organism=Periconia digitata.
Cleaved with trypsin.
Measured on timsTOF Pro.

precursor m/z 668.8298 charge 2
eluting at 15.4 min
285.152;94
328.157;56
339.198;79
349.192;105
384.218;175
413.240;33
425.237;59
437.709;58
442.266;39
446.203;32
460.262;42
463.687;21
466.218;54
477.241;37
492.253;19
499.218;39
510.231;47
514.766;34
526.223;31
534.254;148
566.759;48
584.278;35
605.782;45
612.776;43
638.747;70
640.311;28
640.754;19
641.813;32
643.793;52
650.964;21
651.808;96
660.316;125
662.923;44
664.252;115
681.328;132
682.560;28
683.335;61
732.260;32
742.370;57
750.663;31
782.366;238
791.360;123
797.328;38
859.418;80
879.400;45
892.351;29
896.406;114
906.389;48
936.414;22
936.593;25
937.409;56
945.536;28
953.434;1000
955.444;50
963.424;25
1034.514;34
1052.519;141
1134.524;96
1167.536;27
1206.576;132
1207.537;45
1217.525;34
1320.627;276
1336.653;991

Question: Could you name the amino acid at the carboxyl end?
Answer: Arginine, written R.

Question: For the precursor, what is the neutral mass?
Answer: The m/z less the proton mass (1.00728), all multiplied by 2, is 1335.645 Da.

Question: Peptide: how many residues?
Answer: Residue count: 13.

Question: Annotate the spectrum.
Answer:
* 285.15 = b3
* 328.16 = int. GNVG
* 384.22 = b4
* 534.25 = y5
* 660.32 = precursor-NH3++
* 681.33 = y6
* 782.37 = y7
* 896.41 = y8
* 936.41 = y9-NH3
* 953.43 = y9

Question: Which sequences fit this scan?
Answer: IGNVGNTFANSSR, probability 99%

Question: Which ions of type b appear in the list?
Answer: b3 and b4.

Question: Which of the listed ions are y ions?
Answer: y5, y6, y7, y8 and y9.

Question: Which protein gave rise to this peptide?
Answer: Rho-GTPase-activating protein 8 (PDIGIT_LOCUS14780, A0A9W4USM2), residues 273 to 285.